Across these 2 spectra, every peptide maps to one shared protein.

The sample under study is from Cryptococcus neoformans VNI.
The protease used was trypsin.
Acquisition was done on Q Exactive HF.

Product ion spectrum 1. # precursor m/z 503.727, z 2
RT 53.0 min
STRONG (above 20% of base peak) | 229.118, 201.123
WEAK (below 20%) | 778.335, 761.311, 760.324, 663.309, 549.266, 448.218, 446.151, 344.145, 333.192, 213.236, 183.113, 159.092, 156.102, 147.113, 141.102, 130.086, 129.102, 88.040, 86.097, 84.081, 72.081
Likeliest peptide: DLDNTDWK
Certainty: near certain, 99%
Fragment matches:
84.08	imm. K-NH3
86.10	imm. L/I
88.04	a1+
129.10	y1-H2O+
130.09	y1-NH3+
147.11	y1+
159.09	imm. W
201.12	a2+
229.12	b2+
333.19	y2+
344.15	b3+
446.15	int DNTD
448.22	y3+
549.27	y4+
663.31	y5+
760.32	y6-H2O+
761.31	y6-NH3+
778.34	y6+

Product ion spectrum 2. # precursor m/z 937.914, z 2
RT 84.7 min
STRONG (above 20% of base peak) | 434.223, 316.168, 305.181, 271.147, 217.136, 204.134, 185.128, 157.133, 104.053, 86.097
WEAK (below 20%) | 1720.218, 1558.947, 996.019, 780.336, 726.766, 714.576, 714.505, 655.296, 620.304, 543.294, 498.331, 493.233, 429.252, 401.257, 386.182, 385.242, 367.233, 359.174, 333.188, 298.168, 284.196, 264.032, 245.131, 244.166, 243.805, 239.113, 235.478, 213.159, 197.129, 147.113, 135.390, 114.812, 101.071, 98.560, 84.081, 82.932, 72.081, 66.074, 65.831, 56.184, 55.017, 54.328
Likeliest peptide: AIMINC[Carbamidomethyl]YQTC[Carbamidomethyl]WETGK
Certainty: near certain, 99%
Fragment matches:
84.08	imm. K-NH3
86.10	imm. L/I
101.07	imm. Q
104.05	imm. M
147.11	y1+
157.13	a2+
185.13	b2+
204.13	y2+
217.14	int IM-CO
245.13	int IM
305.18	y3+
316.17	b3+
359.17	int MIN
401.26	a4+
429.25	b4+
434.22	y4+
543.29	b5+
620.30	y5+
780.34	y6+

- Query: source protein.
  Glutamate dehydrogenase (CNAG_01577, J9VTK1).

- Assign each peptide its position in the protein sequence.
  DLDNTDWK (209-216), AIMINCYQTCWETGK (403-417).

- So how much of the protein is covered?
  A total of 23 of 451 residues (5%).